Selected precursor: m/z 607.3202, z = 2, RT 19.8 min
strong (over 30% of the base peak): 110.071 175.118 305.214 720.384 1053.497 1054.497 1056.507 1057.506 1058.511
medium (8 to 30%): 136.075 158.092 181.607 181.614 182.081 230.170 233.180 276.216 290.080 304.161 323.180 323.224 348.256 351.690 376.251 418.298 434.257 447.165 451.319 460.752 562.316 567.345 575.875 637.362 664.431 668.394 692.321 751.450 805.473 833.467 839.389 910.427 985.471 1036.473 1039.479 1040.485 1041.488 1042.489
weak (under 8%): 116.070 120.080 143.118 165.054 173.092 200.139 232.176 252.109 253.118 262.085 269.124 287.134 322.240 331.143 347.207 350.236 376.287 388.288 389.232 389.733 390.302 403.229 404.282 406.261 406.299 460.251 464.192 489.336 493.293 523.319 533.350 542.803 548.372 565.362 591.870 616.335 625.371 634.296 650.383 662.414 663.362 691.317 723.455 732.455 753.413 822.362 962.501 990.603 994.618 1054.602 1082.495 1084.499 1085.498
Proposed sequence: [+304.2071]-AFGGLC[+57.0215]ER
Match confidence: 90%
Modifications: a TMTpro tag on the N-terminus and carbamidomethylation on C6
Monoisotopic mass: 1212.6246 Da
Precursor error: +1.0 ppm
Backbone bonds with an ion: 7 of 7
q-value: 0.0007
Source protein: DNA-dependent protein kinase catalytic subunit (PRKDC, P78527)
Protein positions: 1520-1527
Taxon: Homo sapiens
Peak assignments: y1 at 175.118 | tag ion at 305.214 | b1 at 376.251 | b4 at 637.362 | a1 at 348.256 | y3-NH3 at 447.165 | y1-NH3 at 158.092 | y2 at 304.161 | immonium F at 120.080 | b2 at 523.319 | y2-NH3 at 287.134 | y6 at 691.317 | y5 at 634.296 | y3 at 464.192

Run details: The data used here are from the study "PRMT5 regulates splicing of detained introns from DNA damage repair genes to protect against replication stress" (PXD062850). Sampled organism(s): Homo sapiens. Conditions of this sample: material: Merkel cell carcinoma cells. Protein digestion was performed with trypsin. For these measurements the instrument was Orbitrap Eclipse and fragmentation was done by HCD.